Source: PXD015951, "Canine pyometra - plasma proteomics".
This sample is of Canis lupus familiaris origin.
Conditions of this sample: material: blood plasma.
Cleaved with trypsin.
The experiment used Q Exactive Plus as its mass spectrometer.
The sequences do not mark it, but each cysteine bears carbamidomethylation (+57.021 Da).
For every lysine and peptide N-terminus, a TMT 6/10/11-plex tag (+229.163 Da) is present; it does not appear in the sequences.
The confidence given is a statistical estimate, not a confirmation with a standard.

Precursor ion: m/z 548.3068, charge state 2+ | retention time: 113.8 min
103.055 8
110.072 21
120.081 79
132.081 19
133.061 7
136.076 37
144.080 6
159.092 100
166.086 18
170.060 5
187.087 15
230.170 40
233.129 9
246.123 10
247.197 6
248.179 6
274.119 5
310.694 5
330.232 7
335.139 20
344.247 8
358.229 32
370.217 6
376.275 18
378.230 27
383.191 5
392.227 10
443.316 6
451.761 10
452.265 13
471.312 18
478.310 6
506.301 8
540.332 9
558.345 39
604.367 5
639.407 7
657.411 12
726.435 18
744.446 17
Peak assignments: 166.086 (y1) | 358.229 (b1) | 471.312 (b2) | 558.345 (b3) | 657.411 (b4) | 744.446 (b5) | 540.332 (b3-H2O) | 639.407 (b4-H2O) | 726.435 (b5-H2O) | 330.232 (a1) | 443.316 (a2) | 246.123 (internal-SW-CO) | 274.119 (internal-SW) | 120.081 (immonium F) | 159.092 (immonium W) | 230.170 (tag ion)
Ranked matches:
* QISVSWF	near certain, 99%
Modifications: only the fixed ones; Formula: C50[13C]4H79N10[15N]O13; Calculated mass: 1094.5963 Da; Precursor error: +2.5 ppm; Explained intensity: 60%